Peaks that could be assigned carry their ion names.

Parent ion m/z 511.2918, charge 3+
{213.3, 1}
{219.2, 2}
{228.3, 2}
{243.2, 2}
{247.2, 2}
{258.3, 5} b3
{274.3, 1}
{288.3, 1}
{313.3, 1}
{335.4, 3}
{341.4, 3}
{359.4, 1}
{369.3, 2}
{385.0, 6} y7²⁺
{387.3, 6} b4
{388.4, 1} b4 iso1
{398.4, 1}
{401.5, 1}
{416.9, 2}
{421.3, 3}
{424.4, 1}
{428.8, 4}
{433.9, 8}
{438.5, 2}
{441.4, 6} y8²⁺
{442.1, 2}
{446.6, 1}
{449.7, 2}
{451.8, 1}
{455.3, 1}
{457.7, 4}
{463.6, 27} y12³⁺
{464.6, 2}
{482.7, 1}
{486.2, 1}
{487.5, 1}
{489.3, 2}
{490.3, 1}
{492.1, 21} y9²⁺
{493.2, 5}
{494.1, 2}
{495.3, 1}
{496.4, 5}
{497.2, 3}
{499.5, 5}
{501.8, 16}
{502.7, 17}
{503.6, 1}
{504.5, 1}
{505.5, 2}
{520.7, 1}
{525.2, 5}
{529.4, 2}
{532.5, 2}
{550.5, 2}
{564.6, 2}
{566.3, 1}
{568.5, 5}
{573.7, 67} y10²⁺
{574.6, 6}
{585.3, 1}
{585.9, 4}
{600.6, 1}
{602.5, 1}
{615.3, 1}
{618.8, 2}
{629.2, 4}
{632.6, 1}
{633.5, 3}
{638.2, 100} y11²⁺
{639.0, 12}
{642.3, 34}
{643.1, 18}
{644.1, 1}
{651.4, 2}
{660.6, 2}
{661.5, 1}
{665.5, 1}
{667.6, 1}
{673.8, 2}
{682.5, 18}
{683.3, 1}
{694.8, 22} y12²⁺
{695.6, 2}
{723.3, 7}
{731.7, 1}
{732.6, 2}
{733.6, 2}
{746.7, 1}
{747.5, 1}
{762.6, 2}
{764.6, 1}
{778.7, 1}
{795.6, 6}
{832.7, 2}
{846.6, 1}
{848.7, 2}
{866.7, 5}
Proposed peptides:
1) SGLEYTIVRPAGLR	99%
Modified residues: none | Calculated mass: 1530.8518 Da | Precursor mass error: +1.1 ppm | Explained intensity: 47% | Measured neutral mass: 1530.854 Da | Order not fixed by the main ion series: S1-G2, V8-R14

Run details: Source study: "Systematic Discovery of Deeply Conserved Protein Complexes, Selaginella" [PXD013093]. Sample organism: Selaginella moellendorffii. Recorded for this sample: run type: fraction series; material: green tissue; extract: native protein extract, size exclusion chromatography; fraction: SEC fraction 20. Protease for the digest: trypsin. MS/MS acquired on Orbitrap Fusion Lumos. Fragments were measured at unit resolution, so match them within 0.5 m/z.